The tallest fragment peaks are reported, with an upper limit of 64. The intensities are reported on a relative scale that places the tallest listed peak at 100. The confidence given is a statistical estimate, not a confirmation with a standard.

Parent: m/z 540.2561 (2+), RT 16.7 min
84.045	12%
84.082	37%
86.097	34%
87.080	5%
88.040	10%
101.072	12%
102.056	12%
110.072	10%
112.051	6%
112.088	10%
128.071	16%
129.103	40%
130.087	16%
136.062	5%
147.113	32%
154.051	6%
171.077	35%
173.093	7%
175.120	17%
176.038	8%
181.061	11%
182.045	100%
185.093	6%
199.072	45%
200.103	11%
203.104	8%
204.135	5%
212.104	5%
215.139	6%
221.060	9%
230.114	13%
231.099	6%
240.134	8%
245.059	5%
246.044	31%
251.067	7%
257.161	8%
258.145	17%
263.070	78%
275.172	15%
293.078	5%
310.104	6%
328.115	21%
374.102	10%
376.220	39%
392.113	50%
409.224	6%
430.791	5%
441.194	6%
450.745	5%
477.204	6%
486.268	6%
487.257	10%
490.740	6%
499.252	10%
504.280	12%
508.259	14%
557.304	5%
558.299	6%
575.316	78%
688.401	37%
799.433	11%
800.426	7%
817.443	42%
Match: DM[+15.9949]EIAQTQK - very strong, 99%
Chemical formula: C43H74N12O18S
Monoisotopic mass: 1078.4965 Da
Mass error: +1.1 ppm
Share of listed intensity explained: 66%
Bonds covered: 7 of 8
Protein match: Microtubule-associated protein 4 (MAP4, P27816)
Neutral mass: 1078.498 Da
Order not fixed by the main ion series: D1-M2
Fragment annotation:
| m/z | ion |
|---|---|
| 84.045 | E-H2O immonium |
| 84.082 | K-NH3 immonium |
| 86.097 | L/I immonium |
| 88.040 | a1 |
| 101.072 | Q immonium |
| 102.056 | E immonium |
| 129.103 | y1-H2O |
| 130.087 | y1-NH3 |
| 147.113 | y1 |
| 199.072 | b2-CH4SO |
| 200.103 | int. AQ |
| 212.104 | int. QT-H2O |
| 230.114 | int. QT |
| 245.059 | b2-H2O |
| 257.161 | y2-H2O |
| 258.145 | y2-NH3 |
| 263.070 | b2 |
| 275.172 | y2 |
| 328.115 | b3-CH4SO |
| 374.102 | b3-H2O |
| 376.220 | y3 |
| 392.113 | b3 |
| 409.224 | y7^2+ |
| 486.268 | y4-H2O |
| 487.257 | y4-NH3 |
| 504.280 | y4 |
| 508.259 | parent-CH4SO^2+ |
| 557.304 | y5-H2O |
| 575.316 | y5 |
| 688.401 | y6 |
| 799.433 | y7-H2O |
| 817.443 | y7 |

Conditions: The material is from Homo sapiens. The sample: time: 7 h; method: label-free. Proteins were proteolysed with trypsin. The data were collected using HCD fragmentation.